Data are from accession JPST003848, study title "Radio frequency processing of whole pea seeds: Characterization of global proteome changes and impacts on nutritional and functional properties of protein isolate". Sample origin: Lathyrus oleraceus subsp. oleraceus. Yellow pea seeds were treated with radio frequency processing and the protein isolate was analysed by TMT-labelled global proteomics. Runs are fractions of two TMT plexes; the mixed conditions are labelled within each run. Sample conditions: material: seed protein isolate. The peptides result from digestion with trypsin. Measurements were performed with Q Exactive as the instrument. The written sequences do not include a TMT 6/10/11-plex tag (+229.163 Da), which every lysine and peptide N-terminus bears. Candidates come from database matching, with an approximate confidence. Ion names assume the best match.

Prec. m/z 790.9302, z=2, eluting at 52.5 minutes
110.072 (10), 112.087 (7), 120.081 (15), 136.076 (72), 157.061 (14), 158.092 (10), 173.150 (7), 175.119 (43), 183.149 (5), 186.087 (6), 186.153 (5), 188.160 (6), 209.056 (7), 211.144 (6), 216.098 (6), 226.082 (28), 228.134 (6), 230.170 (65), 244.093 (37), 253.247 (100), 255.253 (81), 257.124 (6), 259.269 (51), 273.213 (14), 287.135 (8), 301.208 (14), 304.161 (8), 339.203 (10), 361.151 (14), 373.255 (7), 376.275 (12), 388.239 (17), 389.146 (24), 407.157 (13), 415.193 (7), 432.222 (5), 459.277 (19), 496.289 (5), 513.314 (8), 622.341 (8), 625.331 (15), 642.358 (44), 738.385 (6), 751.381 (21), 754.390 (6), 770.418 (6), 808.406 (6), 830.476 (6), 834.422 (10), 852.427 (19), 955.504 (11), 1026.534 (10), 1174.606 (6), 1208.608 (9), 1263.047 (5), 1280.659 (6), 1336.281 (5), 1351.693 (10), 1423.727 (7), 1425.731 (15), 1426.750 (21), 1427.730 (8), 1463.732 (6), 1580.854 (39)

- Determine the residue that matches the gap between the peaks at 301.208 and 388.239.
  A gap of 87.031 fits serine (S), residue mass 87.032.

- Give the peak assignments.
  112.087 → immonium R-NH3
136.076 → immonium Y
158.092 → y1-NH3
175.119 → y1
230.170 → intact tag
273.213 → a1
301.208 → b1
373.255 → y3
388.239 → b2
459.277 → b3
622.341 → b4
751.381 → b5
830.476 → y7
834.422 → b6-H2O
852.427 → b6
1208.608 → b9
1280.659 → y11
1580.854 → prec

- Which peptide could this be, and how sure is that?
  ASAYETLNEVVR, 99%

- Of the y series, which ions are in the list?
  y1, y3, y7 and y11.

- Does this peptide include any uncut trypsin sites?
  None were missed.

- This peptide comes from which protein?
  Importin subunit beta-1 (KIW84_052354, A0A9D5AHA8, Pisum sativum), residues 524 to 535.